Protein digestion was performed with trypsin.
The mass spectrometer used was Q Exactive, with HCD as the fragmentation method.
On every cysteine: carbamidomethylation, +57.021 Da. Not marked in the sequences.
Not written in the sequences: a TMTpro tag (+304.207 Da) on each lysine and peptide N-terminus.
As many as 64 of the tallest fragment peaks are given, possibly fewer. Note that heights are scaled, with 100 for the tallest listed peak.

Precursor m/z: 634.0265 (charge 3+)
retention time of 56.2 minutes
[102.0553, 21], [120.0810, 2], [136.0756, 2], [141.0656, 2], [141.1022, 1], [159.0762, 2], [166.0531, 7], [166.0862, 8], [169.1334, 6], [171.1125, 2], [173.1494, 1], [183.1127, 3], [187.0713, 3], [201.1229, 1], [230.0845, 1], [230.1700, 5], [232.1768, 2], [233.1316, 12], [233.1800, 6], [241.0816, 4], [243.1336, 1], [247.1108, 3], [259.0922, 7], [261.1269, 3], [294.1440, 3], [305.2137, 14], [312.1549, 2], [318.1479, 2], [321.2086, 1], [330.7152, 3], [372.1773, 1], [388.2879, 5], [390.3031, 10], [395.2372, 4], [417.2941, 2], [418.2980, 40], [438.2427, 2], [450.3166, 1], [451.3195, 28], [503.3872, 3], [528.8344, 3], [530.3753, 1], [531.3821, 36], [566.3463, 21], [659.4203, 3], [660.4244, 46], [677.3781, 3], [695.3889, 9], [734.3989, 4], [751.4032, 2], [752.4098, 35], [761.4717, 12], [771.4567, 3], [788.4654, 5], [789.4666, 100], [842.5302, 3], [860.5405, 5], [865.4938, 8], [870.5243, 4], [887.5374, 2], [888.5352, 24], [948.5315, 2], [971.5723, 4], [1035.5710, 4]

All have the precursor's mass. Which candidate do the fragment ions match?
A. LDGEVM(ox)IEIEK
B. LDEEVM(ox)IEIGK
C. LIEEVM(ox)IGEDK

Choice C (LIEEVM(ox)IGEDK).

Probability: 99%
Labelled peaks:
789.47  b4
660.42  b3
418.30  b1
531.38  b2
752.41  y4
451.32  y1
888.54  b5
566.35  y2
102.06  imm(E)
305.21  cleaved tag
761.47  a4
233.13  internal M(ox)I-CO
390.30  a1
695.39  y3
865.49  y5
259.09  internal EE
860.54  a5
1035.57  b6
241.08  internal EE-H2O
971.57  b6-CH4SO
734.40  y4-H2O
870.52  b5-H2O
261.13  internal M(ox)I
503.39  a2
771.46  b4-H2O
247.11  internal VM(ox)
677.38  y3-H2O
187.07  internal GE
171.11  internal IG
318.15  internal M(ox)IG
159.08  internal GE-CO
948.53  y6-CH4SO
243.13  internal IE
372.18  internal IEE